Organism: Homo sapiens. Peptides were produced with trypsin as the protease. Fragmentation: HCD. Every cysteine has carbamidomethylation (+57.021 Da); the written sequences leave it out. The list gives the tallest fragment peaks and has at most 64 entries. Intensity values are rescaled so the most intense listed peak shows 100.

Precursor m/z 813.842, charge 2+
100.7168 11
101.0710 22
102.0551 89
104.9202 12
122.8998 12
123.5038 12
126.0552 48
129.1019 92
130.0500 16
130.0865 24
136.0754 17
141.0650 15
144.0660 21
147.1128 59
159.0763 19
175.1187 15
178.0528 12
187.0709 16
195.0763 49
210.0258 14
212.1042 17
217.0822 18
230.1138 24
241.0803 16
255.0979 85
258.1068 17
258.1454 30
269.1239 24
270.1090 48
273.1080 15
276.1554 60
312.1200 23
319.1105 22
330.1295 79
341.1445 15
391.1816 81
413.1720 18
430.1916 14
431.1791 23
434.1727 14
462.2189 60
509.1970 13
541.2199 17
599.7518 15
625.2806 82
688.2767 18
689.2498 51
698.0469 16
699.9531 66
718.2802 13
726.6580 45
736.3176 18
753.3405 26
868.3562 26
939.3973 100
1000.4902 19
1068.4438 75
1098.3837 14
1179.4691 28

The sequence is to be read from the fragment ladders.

The precursor sits at m/z 813.842 with charge 2+, so the neutral mass is 1625.669 Da.

From a start of water plus a proton (19.018), the y ions read from the C-terminal end:
y1 147.1128: +128.0950 = K
y2 276.1554: +129.0426 = E
y3 391.1816: +115.0262 = D
y4 462.2189: +71.0373 = A
y5 625.2806: +163.0617 = Y
y6 753.3405: +128.0599 = Q
y8 939.3973: +186.0568 = a gap consistent with A + D, or E + G
y9 1068.4438: +129.0465 = E
Intact peptide (MH+) less the final y ion: 558.23 = unidentified residues

Starting from a proton (1.007), the b series reads from the N-terminus:
b1 144.0660: +143.0587 = T with the terminal +42.01
b2 273.1080: +129.0420 = E
b3 330.1295: +57.0215 = G
b4 431.1791: +101.0496 = T
b6 688.2767: +257.0976 = a gap consistent with A + W, or C(+57.02) + P, or E + Q

Given the precursor mass, the b ion at 431.1791 and the y ion at 1068.4438 break bonds that are 128.06 apart: Q

Putting the steps together: [Acetyl]-TEGTQE<gap 186.0568>QYADEK. This is not a full sequence.

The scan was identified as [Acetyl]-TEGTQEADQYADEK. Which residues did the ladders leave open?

Gap 186.0568 -> AD (186.064)
Calculated mass 1625.669 Da; observed 1625.669 Da.

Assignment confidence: high, 99%
Matched peaks: 939.40: y8+, 129.10: y1-H2O+, 102.06: Imm-E, 255.10: b2-H2O+, 625.28: y5+, 391.18: y3+, 330.13: b3+, 1068.44: y9+, 276.16: y2+, 462.22: y4+, 147.11: y1+, 258.15: y2-H2O+, 1179.47: y10-NH3+, 753.34: y6+, 130.09: y1-NH3+, 230.11: int TQ, 431.18: b4+, 312.12: b3-H2O+, 101.07: Imm-Q, 144.07: b1+, 159.08: int GT, 736.32: y6-NH3+, 688.28: b6+, 136.08: Imm-Y, 258.11: int QE, 541.22: b5-H2O+, 212.10: int TQ-H2O, 187.07: int EG, 273.11: b2+, 141.07: int GT-H2O, 430.19: int TQEA